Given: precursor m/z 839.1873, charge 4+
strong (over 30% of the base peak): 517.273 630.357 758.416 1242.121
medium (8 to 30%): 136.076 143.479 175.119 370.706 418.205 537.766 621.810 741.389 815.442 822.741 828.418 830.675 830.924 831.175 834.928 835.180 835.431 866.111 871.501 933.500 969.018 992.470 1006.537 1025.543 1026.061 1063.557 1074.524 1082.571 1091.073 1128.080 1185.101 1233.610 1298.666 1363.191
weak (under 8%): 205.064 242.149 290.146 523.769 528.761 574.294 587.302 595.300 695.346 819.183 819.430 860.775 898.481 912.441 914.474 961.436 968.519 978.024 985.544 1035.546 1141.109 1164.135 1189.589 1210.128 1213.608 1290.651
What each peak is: 175.119 -> y1, 205.064 -> b2, 242.149 -> LQ internal, 290.146 -> y2, 370.706 -> y6-H2O 2+, 418.205 -> y3, 517.273 -> y4, 528.761 -> b10-H2O 2+, 537.766 -> b10 2+, 574.294 -> y14 3+, 587.302 -> b11 2+, 621.810 -> b12-H2O 2+, 630.357 -> y5, 695.346 -> b13-H2O 2+, 741.389 -> y6-NH3, 758.416 -> y6, 828.418 -> b22 3+, 834.928 -> prec-NH3 4+, 835.180 -> prec-NH3 4+ isotope, 835.431 -> prec-NH3 4+ 2nd isotope, 866.111 -> b23 3+, 871.501 -> y7, 914.474 -> b16 2+, 961.436 -> b9, 968.519 -> y8-NH3, 985.544 -> y8, 1006.537 -> b18 2+, 1063.557 -> b19 2+, 1074.524 -> b10, 1091.073 -> y18 2+, 1128.080 -> b20 2+, 1185.101 -> b21 2+, 1233.610 -> b22-NH3 2+, 1242.121 -> b22 2+, 1298.666 -> b23 2+
Peptide candidates:
* M(ox)GETVRPSSIVSFLLH(cam)IANENNLQIVQDR	0.80
* anything else	0.20

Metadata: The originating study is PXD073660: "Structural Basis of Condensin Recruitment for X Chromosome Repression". Sample from Caenorhabditis elegans. The sample: treatment: BS3 cross-linking; dose: 0.5 mM BS3; extract: in-gel trypsin digest of cross-linked bands. Digestion was done with trypsin. MS/MS acquired on Orbitrap Ascend.